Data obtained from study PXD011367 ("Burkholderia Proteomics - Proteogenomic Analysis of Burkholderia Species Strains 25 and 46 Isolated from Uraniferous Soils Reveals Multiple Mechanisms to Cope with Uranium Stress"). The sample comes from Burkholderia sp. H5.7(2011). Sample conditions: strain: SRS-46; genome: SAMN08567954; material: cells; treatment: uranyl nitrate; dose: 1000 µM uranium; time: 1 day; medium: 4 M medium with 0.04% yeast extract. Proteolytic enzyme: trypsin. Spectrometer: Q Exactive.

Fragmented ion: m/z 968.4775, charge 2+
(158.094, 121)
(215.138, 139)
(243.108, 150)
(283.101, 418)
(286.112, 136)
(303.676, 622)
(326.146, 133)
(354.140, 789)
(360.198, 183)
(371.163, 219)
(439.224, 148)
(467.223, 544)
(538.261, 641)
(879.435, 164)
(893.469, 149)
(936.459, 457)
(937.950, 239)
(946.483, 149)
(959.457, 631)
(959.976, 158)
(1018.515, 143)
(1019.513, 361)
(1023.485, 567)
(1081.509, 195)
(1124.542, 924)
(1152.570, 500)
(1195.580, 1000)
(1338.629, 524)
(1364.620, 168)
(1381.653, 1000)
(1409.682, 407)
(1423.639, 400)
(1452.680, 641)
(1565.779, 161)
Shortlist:
* QGNALAWATSGGQGFK(+43.01)GSR	uncertain
Neutral mass: 1934.940 Da
Peak labels: a2 158.09, GNA internal 243.11, b3-NH3 283.10, b4-NH3 354.14, b4 371.16, b5-NH3 467.22, b6-NH3 538.26, y8 879.44, y9 936.46, precursor-H2O 2+ 959.46, precursor-NH3 2+ 959.98, y10 1023.49, y11 1124.54, y12 1195.58, y13-NH3 1364.62, y13 1381.65, y14 1452.68, y15 1565.78